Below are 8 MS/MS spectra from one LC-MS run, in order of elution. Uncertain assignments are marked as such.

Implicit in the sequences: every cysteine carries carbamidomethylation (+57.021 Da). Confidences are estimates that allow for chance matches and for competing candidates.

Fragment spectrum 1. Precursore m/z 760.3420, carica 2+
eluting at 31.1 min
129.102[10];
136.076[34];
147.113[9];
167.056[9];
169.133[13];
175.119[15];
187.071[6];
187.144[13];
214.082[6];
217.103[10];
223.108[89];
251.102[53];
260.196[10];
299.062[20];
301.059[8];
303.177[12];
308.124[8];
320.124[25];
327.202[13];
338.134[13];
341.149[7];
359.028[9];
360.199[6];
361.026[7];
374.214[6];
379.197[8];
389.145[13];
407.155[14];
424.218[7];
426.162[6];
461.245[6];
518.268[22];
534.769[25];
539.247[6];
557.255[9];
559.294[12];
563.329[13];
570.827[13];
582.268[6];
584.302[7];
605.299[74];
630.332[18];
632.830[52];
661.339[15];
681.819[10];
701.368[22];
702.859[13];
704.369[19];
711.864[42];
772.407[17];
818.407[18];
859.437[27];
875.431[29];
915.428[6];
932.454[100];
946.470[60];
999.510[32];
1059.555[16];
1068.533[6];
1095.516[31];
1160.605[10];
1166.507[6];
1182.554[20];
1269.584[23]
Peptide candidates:
- SYSSYGGNVSGSAGAR: 0.99
Modifications: none
Precursor error: -0.3 ppm
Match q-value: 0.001
Measured neutral mass: 1518.669 Da
Order not fixed by the main ion series: S1-Y2, G14-A15
Ion assignments: 136.08 (imm Y); 175.12 (y1); 223.11 (a2); 251.10 (b2); 303.18 (y3); 308.12 (internal-SYG); 320.12 (b3-H2O); 338.13 (b3); 374.21 (y4); 407.16 (b4-H2O); 461.25 (y5); 518.27 (y6); 605.30 (y7); 704.37 (y8); 818.41 (y9); 875.43 (y10); 915.43 (y11-NH3); 932.45 (y11); 1095.52 (y12); 1182.55 (y13); 1269.58 (y14)

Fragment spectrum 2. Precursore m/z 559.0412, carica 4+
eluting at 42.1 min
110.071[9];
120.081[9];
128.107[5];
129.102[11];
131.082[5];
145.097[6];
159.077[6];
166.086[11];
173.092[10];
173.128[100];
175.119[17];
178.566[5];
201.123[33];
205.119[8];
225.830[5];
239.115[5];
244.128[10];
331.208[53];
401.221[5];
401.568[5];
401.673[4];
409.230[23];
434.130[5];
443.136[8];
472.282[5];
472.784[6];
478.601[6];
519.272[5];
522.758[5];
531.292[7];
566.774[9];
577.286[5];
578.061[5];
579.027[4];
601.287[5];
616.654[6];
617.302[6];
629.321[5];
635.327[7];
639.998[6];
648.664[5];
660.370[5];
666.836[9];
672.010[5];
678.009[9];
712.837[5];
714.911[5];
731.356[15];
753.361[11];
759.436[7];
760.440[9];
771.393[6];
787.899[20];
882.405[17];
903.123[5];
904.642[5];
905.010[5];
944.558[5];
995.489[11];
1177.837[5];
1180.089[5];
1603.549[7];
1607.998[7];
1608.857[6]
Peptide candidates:
- TVAGSK[GG]LEVTHIESQEPHR selected as M+1: 0.99
Modifications: a diglycine remnant of ubiquitin on K6
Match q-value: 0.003
Measured neutral mass: 2232.136 Da (M+1 peak)
Order not fixed by the main ion series: T1-V2, A3-G4, S5-K6, S14-E16, P17-H18
Ion assignments: 110.07 (imm H); 173.13 (a2); 175.12 (y1); 201.12 (b2); 205.12 (y3 2+); 239.12 (internal-TH); 409.23 (y3); 566.77 (y9 2+); 617.30 (y10 2+); 635.33 (y15 3+); 666.84 (y11 2+); 678.01 (y17 3+); 731.36 (y12 2+); 753.36 (y6); 787.90 (y13 2+); 882.41 (y7); 995.49 (y8)

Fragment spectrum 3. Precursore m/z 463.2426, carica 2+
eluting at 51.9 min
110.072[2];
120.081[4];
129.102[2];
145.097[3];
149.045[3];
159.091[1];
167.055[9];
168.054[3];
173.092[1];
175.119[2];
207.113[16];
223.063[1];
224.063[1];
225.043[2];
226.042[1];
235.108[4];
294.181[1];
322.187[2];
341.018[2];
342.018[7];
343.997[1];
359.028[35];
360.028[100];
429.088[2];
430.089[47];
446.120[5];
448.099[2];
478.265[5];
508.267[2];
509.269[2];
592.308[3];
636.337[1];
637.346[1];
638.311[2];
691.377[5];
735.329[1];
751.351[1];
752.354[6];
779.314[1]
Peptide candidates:
- SFVNPSFK: 0.75
Measured neutral mass: 924.471 Da
Ion assignments: 120.08 (imm F); 129.10 (y1-H2O); 207.11 (a2); 235.11 (b2); 294.18 (y2); 478.27 (y4); 592.31 (y5); 691.38 (y6)

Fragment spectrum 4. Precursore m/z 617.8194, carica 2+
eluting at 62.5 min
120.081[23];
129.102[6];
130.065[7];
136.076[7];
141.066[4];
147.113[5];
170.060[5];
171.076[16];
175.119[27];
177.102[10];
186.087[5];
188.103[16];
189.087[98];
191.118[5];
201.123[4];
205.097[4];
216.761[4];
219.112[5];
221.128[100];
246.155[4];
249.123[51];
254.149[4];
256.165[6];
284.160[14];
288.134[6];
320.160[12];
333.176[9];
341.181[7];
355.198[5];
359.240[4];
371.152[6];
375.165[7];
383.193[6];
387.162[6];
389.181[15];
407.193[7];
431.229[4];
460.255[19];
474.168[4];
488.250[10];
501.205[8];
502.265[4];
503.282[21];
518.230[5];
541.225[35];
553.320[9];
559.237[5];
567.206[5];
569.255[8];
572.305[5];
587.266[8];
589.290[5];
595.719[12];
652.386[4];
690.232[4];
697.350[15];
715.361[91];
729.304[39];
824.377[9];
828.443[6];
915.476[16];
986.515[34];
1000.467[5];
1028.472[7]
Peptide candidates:
- TFASLPN[Deamidated]GIGEK: 0.98
Modifications: deamidation on N7
Precursor error: +0.1 ppm
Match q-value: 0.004
Measured neutral mass: 1233.624 Da
Order not fixed by the main ion series: T1-F2, P6-N7, G8-I9, G10-E11
Ion assignments: 120.08 (imm F); 129.10 (y1-H2O); 147.11 (y1); 191.12 (internal-FA-CO); 201.12 (internal-SL); 219.11 (internal-FA); 221.13 (a2); 249.12 (b2); 320.16 (b3); 333.18 (y3); 383.19 (internal-LPN[Deamidated]G); 389.18 (b4-H2O); 407.19 (b4); 502.27 (b5-H2O); 503.28 (y5); 569.26 (internal-PN[Deamidated]GIGE); 697.35 (y7-H2O); 715.36 (y7); 828.44 (y8); 915.48 (y9); 986.52 (y10)

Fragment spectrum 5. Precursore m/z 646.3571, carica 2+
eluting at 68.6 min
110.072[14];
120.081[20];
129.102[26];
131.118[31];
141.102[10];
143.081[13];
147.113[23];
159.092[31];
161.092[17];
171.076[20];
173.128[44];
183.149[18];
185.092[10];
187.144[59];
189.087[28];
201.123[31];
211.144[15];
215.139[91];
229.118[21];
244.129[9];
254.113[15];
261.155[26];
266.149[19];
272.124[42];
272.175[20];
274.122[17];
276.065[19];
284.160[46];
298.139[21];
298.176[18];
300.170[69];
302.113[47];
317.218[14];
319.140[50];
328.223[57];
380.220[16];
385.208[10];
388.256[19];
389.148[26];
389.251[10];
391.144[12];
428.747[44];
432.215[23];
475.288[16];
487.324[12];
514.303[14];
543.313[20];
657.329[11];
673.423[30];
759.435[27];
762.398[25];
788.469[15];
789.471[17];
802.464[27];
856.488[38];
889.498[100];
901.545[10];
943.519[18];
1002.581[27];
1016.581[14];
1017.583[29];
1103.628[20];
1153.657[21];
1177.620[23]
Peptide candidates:
- TSTLSESVVAGLK: 0.99
Modifications: none
Precursor error: -2.7 ppm
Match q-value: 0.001
Measured neutral mass: 1290.700 Da
Order not fixed by the main ion series: T1-S2, S7-V8, G11-L12
Ion assignments: 129.10 (y1-H2O); 147.11 (y1); 161.09 (a2); 171.08 (b2-H2O); 189.09 (b2); 272.12 (b3-H2O); 317.22 (y3); 385.21 (b4-H2O); 388.26 (y4); 487.32 (y5); 543.31 (y11-H2O 2+); 673.42 (y7); 802.46 (y8); 889.50 (y9); 1002.58 (y10); 1103.63 (y11)

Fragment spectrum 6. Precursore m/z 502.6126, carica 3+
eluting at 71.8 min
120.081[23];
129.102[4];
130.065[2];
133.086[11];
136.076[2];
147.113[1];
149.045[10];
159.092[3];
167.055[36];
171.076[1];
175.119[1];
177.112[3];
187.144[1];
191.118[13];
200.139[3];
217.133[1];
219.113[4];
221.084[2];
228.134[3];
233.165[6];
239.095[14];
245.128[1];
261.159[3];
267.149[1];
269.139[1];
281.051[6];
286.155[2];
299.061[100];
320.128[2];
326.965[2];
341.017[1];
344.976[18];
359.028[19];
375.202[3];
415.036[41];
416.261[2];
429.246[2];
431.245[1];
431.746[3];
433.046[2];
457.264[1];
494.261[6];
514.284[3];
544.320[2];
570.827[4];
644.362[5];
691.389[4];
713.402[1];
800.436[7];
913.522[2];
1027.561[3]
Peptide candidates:
- AFFLNISQRPGQK: 0.99
Modifications: none
Precursor error: +0.6 ppm
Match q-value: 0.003
Measured neutral mass: 1504.816 Da
Order not fixed by the main ion series: A1-F2, Q8-R9, P10-Q12
Ion assignments: 120.08 (imm F); 129.10 (y1-H2O); 147.11 (y1); 191.12 (a2); 219.11 (b2); 429.25 (y4); 457.26 (y8 2+); 514.28 (y9 2+); 570.83 (y10 2+); 644.36 (y11 2+); 713.40 (y6); 800.44 (y7); 913.52 (y8); 1027.56 (y9)

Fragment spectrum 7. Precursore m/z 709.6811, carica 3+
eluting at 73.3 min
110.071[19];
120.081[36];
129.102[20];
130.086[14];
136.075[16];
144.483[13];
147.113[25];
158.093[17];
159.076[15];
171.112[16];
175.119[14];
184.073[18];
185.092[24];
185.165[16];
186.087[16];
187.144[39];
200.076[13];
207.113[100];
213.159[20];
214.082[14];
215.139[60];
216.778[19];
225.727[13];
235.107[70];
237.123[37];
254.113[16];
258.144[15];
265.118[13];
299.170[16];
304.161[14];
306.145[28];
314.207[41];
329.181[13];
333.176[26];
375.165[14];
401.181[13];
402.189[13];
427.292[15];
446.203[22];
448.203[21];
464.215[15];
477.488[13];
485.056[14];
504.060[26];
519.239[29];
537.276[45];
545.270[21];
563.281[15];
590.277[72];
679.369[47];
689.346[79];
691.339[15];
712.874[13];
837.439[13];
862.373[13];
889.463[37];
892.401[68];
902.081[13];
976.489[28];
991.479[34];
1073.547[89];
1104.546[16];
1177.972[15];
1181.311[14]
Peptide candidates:
- SFASAVASSGSTPSSIVAADGEK selected as M+1: 0.99
Modifications: none
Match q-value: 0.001
Measured neutral mass: 2126.021 Da (M+1 peak)
Order not fixed by the main ion series: S1-F2, S4-A5, A7-T12, S15-I16, G21-E22
Ion assignments: 120.08 (imm F); 129.10 (y1-H2O); 130.09 (y1-NH3); 147.11 (y1); 159.08 (internal-AS); 171.11 (internal-AV); 185.09 (internal-PS); 185.17 (internal-IV-CO); 207.11 (a2); 213.16 (internal-IV); 235.11 (b2); 258.14 (y2-H2O); 306.15 (b3); 329.18 (internal-ASAV); 333.18 (y3); 375.17 (b4-H2O); 446.20 (b5-H2O); 448.20 (y4); 464.22 (b5); 519.24 (y5); 537.28 (y11 2+); 545.27 (b6-H2O); 563.28 (b6); 590.28 (y6); 689.35 (y7); 889.46 (y9); 976.49 (y10); 1073.55 (y11)

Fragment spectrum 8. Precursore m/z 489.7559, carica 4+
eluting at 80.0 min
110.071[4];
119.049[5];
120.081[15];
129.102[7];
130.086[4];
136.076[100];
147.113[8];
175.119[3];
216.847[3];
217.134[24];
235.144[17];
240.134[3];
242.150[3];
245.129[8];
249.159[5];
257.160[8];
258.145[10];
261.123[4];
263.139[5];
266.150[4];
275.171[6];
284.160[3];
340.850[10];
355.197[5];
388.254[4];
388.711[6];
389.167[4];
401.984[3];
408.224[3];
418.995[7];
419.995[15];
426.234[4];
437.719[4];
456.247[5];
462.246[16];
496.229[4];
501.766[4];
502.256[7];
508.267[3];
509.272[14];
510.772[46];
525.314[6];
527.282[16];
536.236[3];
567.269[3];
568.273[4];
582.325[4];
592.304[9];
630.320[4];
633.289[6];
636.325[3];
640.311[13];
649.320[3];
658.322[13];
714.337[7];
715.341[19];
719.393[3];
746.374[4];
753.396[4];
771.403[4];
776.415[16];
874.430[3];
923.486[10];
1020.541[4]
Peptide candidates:
- TPSVAAMIYPFGGHHIQK selected as M+2: 0.99
Modifications: none
Measured neutral mass: 1954.994 Da (M+2 peak)
Order not fixed by the main ion series: T1-A5, G13-H14
Ion assignments: 110.07 (imm H); 120.08 (imm F); 129.10 (y1-H2O); 130.09 (y1-NH3); 136.08 (imm Y); 147.11 (y1); 217.13 (internal-PF-CO); 242.15 (internal-IQ); 245.13 (internal-PF); 257.16 (y2-H2O); 258.15 (a3); 261.12 (internal-YP); 266.15 (internal-PSV-H2O); 275.17 (y2); 284.16 (internal-PSV); 340.85 (y9 3+); 355.20 (internal-PSVA); 388.25 (y3); 388.71 (y7 2+); 389.17 (internal-GGHH); 426.23 (internal-PSVAA); 456.25 (b5); 462.25 (y8 2+); 496.23 (internal-PFGGH); 502.26 (y9-NH3 2+); 509.27 (b6-H2O); 510.77 (y9 2+); 525.31 (y4); 527.28 (b6); 592.30 (y10 2+); 633.29 (internal-PFGGHH); 640.31 (b7-H2O); 658.32 (b7); 719.39 (y6); 753.40 (b8-H2O); 771.40 (b8); 776.42 (y7); 923.49 (y8); 1020.54 (y9)

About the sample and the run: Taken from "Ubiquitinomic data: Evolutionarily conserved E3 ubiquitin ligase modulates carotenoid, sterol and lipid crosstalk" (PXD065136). The analysed material came from Phaffia rhodozyma. Experimental condition: strain: CBS 6938; material: cells; time: 12 h culture; extract: K-ε-GG ubiquitin remnant peptide enrichment. Proteolysis: trypsin. How were the spectra acquired? On Q Exactive HF-X, using HCD.